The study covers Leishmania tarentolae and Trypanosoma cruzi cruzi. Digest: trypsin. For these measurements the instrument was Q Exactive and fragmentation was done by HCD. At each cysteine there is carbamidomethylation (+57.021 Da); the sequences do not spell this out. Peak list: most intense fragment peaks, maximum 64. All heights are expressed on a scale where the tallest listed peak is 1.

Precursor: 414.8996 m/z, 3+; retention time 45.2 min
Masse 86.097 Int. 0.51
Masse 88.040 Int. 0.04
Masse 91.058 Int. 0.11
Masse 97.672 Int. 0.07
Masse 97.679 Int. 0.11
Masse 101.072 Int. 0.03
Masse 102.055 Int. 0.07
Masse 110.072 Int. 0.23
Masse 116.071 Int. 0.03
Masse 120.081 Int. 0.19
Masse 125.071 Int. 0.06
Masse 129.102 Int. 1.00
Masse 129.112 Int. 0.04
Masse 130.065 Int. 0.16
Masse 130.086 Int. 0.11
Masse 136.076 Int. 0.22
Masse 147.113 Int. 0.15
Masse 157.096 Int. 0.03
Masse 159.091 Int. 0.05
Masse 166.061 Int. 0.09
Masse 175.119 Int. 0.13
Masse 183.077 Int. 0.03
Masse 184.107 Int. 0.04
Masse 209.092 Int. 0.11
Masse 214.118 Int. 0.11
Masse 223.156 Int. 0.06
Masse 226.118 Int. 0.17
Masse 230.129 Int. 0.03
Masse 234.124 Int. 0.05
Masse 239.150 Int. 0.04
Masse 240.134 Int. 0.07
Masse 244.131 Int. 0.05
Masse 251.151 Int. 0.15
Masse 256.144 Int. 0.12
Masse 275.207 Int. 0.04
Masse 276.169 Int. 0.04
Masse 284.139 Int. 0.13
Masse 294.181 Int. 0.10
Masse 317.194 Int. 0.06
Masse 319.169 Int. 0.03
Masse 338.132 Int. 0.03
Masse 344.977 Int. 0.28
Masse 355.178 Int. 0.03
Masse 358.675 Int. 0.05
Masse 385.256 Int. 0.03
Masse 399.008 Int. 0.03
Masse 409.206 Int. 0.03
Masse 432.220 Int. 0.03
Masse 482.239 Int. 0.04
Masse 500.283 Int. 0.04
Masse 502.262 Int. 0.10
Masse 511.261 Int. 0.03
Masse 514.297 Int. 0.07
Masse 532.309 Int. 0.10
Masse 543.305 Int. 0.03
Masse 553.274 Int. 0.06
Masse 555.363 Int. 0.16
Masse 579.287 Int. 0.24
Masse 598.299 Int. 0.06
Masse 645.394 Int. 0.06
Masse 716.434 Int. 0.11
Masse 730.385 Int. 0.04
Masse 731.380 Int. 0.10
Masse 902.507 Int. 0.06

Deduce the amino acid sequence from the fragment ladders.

Precursor (3+) at m/z 414.8996: neutral mass 1241.677 Da.

y ladder as read from the C-terminus, with water plus a proton (19.018) as the base:
y1 147.113: +128.095 = K
y2 275.207: +128.094 = K
y4 532.309: +257.102 = tentatively A + W, or C(+57.02) + P, or E + Q, order unknown
y5 645.394: +113.085 = L/I
y6 716.434: +71.040 = A
y7 902.507: +186.073 = W
The gap from the last y ion to the whole peptide (MH+) is 340.18, which corresponds to residues not identified by this step

Stepping through the b ions from the N-terminus, beginning from a proton (1.007):
b2 244.131: +243.124 = tentatively D + K, or R + S, order unknown
b? 598.299: +354.168 = residues not identified by this step

Between the cleavages of b 244.131 and y 902.507, by the precursor mass: 97.05 = P

Reading, N- to C-terminus: <243.124>PWAL<257.102>KK (unresolved stretches are given as masses). Leu and Ile weigh the same, so both are written L.

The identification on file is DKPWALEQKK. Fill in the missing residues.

The gap of 243.124 is DK, calculated 243.122.
The gap of 257.102 is EQ, calculated 257.101.
Total: 1241.677 Da calculated, 1241.677 Da from the precursor.

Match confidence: near certain, 99%
Fragment matches:
mz,ion
86.097,imm L/I
88.040,a1
101.072,imm Q
102.055,imm E
129.102,y1-18
130.086,y1-17
147.113,y1
159.091,imm W
226.118,b2-18
244.131,b2
275.207,y2
355.178,internal PWA
385.256,y3-18
500.283,y8^2
514.297,y4-18
532.309,y4
598.299,b5
645.394,y5
716.434,y6
902.507,y7